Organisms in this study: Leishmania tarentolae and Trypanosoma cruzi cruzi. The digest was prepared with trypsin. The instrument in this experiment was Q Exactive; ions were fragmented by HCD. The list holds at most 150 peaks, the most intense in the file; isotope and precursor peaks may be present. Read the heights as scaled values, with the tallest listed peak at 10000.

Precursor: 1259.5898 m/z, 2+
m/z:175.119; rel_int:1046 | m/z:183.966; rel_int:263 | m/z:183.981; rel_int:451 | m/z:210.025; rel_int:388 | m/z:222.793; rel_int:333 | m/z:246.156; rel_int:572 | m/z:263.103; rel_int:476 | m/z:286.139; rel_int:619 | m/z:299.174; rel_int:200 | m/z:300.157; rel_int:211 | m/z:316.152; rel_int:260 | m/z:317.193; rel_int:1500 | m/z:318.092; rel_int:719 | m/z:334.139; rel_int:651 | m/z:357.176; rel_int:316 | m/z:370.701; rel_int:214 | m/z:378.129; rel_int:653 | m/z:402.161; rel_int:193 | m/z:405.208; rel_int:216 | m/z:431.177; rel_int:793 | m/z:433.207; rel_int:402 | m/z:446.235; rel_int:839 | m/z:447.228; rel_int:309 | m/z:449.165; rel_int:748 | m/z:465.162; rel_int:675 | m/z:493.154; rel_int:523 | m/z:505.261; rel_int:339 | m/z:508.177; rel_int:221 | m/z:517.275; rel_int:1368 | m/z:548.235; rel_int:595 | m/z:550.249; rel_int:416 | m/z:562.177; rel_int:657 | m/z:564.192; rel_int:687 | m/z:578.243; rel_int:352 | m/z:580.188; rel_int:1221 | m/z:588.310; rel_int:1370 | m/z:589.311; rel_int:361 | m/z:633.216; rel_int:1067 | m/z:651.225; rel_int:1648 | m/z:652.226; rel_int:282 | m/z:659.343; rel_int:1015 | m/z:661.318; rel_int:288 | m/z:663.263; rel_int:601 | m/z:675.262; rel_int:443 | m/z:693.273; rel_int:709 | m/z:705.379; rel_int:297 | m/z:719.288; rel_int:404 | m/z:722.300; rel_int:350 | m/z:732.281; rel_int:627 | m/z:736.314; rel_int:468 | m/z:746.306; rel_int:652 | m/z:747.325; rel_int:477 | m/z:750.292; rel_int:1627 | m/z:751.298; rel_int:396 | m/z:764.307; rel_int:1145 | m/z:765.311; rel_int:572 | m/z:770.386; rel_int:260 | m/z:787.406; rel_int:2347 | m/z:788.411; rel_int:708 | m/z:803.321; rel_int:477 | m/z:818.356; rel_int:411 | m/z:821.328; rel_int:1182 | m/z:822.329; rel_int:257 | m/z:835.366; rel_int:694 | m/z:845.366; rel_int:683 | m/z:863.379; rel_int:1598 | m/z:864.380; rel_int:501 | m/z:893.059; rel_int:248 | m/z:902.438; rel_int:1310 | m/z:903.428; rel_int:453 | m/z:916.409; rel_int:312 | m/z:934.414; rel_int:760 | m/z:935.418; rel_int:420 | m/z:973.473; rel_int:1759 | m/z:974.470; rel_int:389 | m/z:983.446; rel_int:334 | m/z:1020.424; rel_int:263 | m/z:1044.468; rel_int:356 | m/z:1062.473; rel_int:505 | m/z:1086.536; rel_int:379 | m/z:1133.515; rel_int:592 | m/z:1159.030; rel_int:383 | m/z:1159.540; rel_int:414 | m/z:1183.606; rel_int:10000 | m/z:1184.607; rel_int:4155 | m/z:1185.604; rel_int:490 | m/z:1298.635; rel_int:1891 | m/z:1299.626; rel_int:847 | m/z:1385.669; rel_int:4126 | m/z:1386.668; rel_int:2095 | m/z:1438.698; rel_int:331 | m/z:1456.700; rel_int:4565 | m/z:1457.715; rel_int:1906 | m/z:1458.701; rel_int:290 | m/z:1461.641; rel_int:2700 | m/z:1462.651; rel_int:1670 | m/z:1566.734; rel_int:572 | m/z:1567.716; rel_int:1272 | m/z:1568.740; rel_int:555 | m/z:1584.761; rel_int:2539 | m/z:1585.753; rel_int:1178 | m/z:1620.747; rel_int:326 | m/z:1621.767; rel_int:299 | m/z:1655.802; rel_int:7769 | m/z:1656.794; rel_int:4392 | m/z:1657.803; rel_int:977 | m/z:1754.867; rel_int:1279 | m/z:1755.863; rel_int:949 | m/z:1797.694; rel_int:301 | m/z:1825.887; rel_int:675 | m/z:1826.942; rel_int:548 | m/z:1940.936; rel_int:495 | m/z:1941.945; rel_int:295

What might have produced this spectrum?
ISDDFDAVAQASDPLADQAAAEAAR
ID confidence: very strong, 99%

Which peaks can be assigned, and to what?
y1 175.119, y2 246.156, int(DF) 263.103, int(DAV) 286.139, int(VAQ) 299.174, int(LAD) 300.157, b3 316.152, y3 317.193, int(SDD) 318.092, int(FDA) 334.139, int(DAVA) 357.176, int(DDF) 378.129, int(QASD) 402.161, b4 431.177, int(FDAV) 433.207, y4 446.235, int(DFDA) 449.165, int(SDDF) 465.162, int(DDFD) 493.154, y5 517.275, a5 550.249, b5 578.243, y6 588.310, y6 13C 589.311, y7 659.343, b6-H2O 675.262, b6 693.273, a7 736.314, b7-H2O 746.306, b7 764.307, b7 13C 765.311, y8-NH3 770.386, y8 787.406, y8 13C 788.411, b8-H2O 845.366, b8 863.379, b8 13C 864.380, y9 902.438, b9-H2O 916.409, b9 934.414, b9 13C 935.418, y10 973.473, y10 13C 974.470, b10-H2O 1044.468, b10 1062.473, b11 1133.515, y12 1183.606, y12 13C 1184.607, y12 13C2 1185.604, y13 1298.635, y14 1385.669, y14 13C 1386.668, y15-H2O 1438.698, y15 1456.700, y15 13C 1457.715, y16-H2O 1566.734, y16-NH3 1567.716, y16 1584.761, y16 13C 1585.753, y17 1655.802, y17 13C 1656.794, y17 13C2 1657.803, y18 1754.867, y18 13C 1755.863, y19 1825.887, y20 1940.936, y20 13C 1941.945

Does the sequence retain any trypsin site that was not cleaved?
None present.

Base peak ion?
Peak m/z 1183.606 -> y12: the last 12 residues (PLADQAAAEAAR), charge 1+.